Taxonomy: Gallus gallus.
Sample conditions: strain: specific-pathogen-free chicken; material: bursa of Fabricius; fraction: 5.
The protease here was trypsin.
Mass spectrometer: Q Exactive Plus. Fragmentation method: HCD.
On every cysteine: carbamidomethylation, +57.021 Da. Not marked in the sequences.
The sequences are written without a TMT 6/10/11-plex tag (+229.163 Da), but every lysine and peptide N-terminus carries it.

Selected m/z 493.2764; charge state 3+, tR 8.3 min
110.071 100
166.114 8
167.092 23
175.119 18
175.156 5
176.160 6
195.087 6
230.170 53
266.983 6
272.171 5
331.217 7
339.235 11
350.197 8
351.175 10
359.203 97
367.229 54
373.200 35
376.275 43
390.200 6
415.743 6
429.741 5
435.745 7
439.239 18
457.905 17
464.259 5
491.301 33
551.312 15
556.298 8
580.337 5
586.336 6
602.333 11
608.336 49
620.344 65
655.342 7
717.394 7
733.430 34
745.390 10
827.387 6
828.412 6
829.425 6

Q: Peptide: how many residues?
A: Number of residues: 9.

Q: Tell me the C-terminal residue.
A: K, that is, lysine.

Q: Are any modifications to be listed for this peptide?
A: No modifications to list.

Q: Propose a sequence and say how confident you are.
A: HPSGHLEDK, probability 99%

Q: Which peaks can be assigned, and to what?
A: imm(H) (110.071) | y3 (620.344) | b1 (367.229) | intact tag (230.170) | b4 (608.336) | y1 (376.275) | b5^2 (373.200) | y4 (733.430) | y2 (491.301) | int. GH-CO (167.092) | b3 (551.312) | a1 (339.235) | y3-H2O (602.333) | b5 (745.390) | y8^2 (556.298) | a5 (717.394) | y5^2 (435.745) | int. GH (195.087) | b6^2 (429.741) | y6^2 (464.259) | a4 (580.337)

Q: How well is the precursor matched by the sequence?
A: The mass error is -1.1 ppm, as the calculated m/z is 493.2770.

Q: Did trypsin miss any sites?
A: Count: 0.

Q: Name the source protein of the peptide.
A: Alpha-aminoadipic semialdehyde synthase, mitochondrial (AASS, A0A8V0XA66), residues 848 to 856.

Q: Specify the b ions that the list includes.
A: b1, b3, b4, b5 and b6.